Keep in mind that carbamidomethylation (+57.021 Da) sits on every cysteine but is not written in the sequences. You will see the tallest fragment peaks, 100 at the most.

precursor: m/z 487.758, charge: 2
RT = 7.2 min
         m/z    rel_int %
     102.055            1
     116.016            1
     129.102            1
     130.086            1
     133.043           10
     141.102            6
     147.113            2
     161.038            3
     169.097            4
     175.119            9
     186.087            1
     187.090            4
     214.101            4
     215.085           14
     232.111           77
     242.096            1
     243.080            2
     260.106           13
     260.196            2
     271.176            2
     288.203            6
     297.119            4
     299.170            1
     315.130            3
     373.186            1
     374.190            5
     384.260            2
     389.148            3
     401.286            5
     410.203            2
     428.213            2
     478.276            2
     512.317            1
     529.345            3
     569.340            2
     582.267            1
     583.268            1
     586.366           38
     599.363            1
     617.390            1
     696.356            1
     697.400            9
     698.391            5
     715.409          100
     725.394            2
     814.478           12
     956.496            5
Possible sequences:
* CVEGQLLR (prob. 0.99)
Mods: only the fixed ones | Bonds covered: 7 of 7 | Residues whose order the peaks leave open: none
Labelled peaks:
ion	m/z
imm(E)	102.055
a1	133.043
y1	175.119
internal GQ	186.087
a2	232.111
b2-H2O	242.096
b2	260.106
y2-NH3	271.176
y2	288.203
internal EGQ-H2O	297.119
internal GQL	299.170
internal EGQ	315.130
y3-NH3	384.260
b3	389.148
y3	401.286
internal EGQL	428.213
y4-NH3	512.317
y4	529.345
y5-NH3	569.340
y5	586.366
y6-H2O	697.400
y6	715.409
y7	814.478

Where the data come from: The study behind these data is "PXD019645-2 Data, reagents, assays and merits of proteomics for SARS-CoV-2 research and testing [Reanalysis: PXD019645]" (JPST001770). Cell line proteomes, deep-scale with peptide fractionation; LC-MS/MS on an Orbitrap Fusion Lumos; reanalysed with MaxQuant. Enzyme used for proteolysis: trypsin. Source instrument: Orbitrap Fusion Lumos.